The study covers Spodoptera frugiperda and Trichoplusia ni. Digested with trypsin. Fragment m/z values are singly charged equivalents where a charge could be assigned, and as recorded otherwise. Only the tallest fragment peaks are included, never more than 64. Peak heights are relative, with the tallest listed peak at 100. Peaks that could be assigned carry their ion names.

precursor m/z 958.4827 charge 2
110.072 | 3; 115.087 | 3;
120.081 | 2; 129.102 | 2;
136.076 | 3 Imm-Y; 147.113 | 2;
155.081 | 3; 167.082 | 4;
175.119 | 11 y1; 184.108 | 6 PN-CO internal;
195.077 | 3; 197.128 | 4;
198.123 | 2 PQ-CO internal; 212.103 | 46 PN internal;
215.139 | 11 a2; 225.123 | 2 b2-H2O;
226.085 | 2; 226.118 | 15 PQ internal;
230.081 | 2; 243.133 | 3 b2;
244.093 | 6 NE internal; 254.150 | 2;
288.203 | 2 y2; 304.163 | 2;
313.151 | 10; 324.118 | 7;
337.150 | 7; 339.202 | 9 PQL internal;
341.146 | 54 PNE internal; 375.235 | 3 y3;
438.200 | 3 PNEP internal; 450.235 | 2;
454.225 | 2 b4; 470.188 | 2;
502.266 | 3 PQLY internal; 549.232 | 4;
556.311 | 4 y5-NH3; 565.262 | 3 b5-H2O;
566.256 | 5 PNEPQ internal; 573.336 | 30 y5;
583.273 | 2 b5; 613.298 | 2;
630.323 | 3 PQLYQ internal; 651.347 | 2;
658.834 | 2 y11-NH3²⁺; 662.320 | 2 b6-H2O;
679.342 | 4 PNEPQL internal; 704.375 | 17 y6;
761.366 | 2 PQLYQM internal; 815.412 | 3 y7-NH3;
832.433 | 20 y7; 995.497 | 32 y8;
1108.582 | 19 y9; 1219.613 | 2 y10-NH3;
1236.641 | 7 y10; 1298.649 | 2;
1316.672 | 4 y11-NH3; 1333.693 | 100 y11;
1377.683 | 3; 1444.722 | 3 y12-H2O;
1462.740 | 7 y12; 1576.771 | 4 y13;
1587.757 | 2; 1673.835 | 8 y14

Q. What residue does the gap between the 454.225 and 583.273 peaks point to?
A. The spacing comes out at 129.048. That corresponds to glutamate (E), residue mass 129.043.

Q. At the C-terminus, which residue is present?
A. The residue is arginine (R).

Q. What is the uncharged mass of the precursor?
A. The neutral mass is 1914.951 Da, from (m/z − 1.00728) × 2.

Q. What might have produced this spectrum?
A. ELPNEPQLYQMPTSIR
Probability: 99%
Could also be: n/a

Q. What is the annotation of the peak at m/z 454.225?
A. m/z 454.225 is assigned as b4, that is, the first 4 residues (ELPN), charge 1+.